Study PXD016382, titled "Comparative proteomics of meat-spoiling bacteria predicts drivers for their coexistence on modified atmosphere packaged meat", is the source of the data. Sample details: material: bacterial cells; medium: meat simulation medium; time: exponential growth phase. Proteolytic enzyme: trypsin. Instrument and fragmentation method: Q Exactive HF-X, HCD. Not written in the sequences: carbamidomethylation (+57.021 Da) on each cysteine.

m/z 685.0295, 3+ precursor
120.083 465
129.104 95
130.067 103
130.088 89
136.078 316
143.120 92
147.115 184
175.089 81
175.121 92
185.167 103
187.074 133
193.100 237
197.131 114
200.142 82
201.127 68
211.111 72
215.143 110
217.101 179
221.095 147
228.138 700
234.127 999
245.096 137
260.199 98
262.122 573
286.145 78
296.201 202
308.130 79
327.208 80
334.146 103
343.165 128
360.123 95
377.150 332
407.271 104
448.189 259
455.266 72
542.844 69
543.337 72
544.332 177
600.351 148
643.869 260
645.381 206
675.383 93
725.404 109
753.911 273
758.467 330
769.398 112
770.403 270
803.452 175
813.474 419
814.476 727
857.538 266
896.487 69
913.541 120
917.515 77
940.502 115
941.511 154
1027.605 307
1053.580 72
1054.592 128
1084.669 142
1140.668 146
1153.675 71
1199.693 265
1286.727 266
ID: NFDAVGYSN[Deamidated]GGLVLTHFLK (confident)
PTMs: deamidation on N9
Formula: C95H141N23O28
Calculated mass: 2052.0316 Da
Mass error: +17.0 ppm
Matched intensity: 67%
Bonds covered: 15 of 18
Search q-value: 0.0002
Observed mass: 2052.067 Da
Peak annotations: 234.13 = a2 | 228.14 = int(AVG) | 262.12 = b2 | 120.08 = immonium F | 377.15 = b3 | 758.47 = y6 | 136.08 = immonium Y | 753.91 = y14^2 | 857.54 = y7 | 1286.73 = y12 | 1199.69 = y11 | 643.87 = y12^2 | 448.19 = b4 | 193.10 = int(GY-CO) | 645.38 = y5 | 147.12 = y1 | 544.33 = y4 | 803.45 = y15^2 | 600.35 = y11^2 | 221.10 = int(GY) | 1084.67 = y10 | 245.10 = b2-NH3 | 187.07 = int(DA) | 343.17 = int(DAVG) | 197.13 = int(LT-H2O) | 215.14 = int(LT) | 725.40 = y13^2 | 407.27 = y3 | 334.15 = int(FDA) | 260.20 = y2 | 360.12 = b3-NH3 | 129.10 = y1-H2O | 130.09 = y1-NH3 | 327.21 = int(GGLV) | 308.13 = int(GYS) | 286.15 = int(DAV) | 896.49 = y17^2